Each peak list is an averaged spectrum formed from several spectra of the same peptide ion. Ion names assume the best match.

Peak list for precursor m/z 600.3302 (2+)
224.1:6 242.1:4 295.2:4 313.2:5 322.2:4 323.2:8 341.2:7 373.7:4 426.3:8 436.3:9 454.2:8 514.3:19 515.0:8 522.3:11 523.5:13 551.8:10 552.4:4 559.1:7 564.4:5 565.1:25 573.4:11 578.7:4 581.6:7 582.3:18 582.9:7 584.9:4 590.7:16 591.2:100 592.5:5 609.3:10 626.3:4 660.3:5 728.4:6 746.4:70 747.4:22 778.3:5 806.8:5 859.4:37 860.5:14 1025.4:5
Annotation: 322.2 (y2 +FR); 522.3 (y4 +SL); 609.3 (y5 +S); 746.4 (y6 +H); 373.7 (y6++); 859.4 (y7 +L); 523.5 (y9++ +SV); 551.8 (y10++ +G); 242.1 (b3 +PGS); 341.2 (b4 +V); 454.2 (b5 +L); 1025.4 (b10); 728.4 (y6-H2O); 514.3 (y9-H2O++); 224.1 (b3-H2O); 323.2 (b4-H2O); 436.3 (b5-H2O); 573.4 (b6-H2O); 660.3 (b7-H2O); 313.2 (a4); 426.3 (a5); 747.4 (y6 13C); 860.5 (y7 13C)
Best candidate: PGSVLHSSLFR
Confidence in the match: 99%
PTMs: none | Theoretical neutral mass: 1198.6459 Da | Matched intensity: 56% | Bonds covered: 9 of 10 | Species: Schizosaccharomyces pombe | Residues the ladder does not order: S8-L9

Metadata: Source species: Schizosaccharomyces pombe. The spectra were recorded with CID fragmentation. Fragment masses are of low resolution, good to about 0.5 m/z.